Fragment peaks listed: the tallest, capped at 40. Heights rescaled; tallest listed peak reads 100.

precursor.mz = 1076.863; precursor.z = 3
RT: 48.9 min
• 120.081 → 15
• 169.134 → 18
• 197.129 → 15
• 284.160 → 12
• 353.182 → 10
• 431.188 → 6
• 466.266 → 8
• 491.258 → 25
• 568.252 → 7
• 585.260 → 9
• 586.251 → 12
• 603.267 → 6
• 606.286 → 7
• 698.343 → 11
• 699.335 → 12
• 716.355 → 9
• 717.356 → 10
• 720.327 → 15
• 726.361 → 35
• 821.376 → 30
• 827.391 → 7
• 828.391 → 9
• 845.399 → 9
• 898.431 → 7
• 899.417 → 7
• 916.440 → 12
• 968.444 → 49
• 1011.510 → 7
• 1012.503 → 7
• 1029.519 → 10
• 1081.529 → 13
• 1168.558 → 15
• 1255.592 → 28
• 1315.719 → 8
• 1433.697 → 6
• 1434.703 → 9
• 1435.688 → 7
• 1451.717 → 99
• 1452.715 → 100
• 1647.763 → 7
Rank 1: SNTGATALEALNGTEFSIPVSSLFTNDGTGTR [highly likely, 90%]
Modifications: none; Elemental formula: C137H218N38O52; Theoretical neutral mass: 3227.5582 Da; Share of listed intensity explained: 93%; Precursor neutral mass: 3227.567 Da; Order taken from the database: S1-A5, T6-A7, N12-I18, P19-V20, G28-R32
Identified fragments:
• 120.081 → 15 <imm. F>
• 169.134 → 18 <internal PV-CO>
• 197.129 → 15 <internal PV>
• 284.160 → 12 <internal PVS>
• 353.182 → 10 <n/a>
• 431.188 → 6 <b5>
• 466.266 → 8 <n/a>
• 491.258 → 25 <y5>
• 568.252 → 7 <n/a>
• 585.260 → 9 <b7-H2O>
• 586.251 → 12 <b7-NH3>
• 603.267 → 6 <b7>
• 606.286 → 7 <y6>
• 698.343 → 11 <b8-H2O>
• 699.335 → 12 <b8-NH3>
• 716.355 → 9 <b8>
• 717.356 → 10 <y14-H2O²⁺>
• 720.327 → 15 <y7>
• 726.361 → 35 <y14²⁺>
• 821.376 → 30 <y8>
• 827.391 → 7 <b9-H2O>
• 828.391 → 9 <n/a>
• 845.399 → 9 <b9>
• 898.431 → 7 <b10-H2O>
• 899.417 → 7 <b10-NH3>
• 916.440 → 12 <b10>
• 968.444 → 49 <y9>
• 1011.510 → 7 <b11-H2O>
• 1012.503 → 7 <b11-NH3>
• 1029.519 → 10 <b11>
• 1081.529 → 13 <y10>
• 1168.558 → 15 <y11>
• 1255.592 → 28 <y12>
• 1315.719 → 8 <n/a>
• 1433.697 → 6 <y14-H2O>
• 1434.703 → 9 <y14-H2O 13C>
• 1435.688 → 7 <n/a>
• 1451.717 → 99 <y14>
• 1452.715 → 100 <y14 13C>
• 1647.763 → 7 <b17-NH3>

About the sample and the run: Species listed for the study: Cellulophaga lytica and Pseudosulfitobacter pseudonitzschiae. Experimental condition: material: cells from agar colonies; medium: RMAR agar (1.2% agar). Proteins were proteolysed with trypsin. Acquisition details: instrument Orbitrap Exploris 480, fragmentation HCD.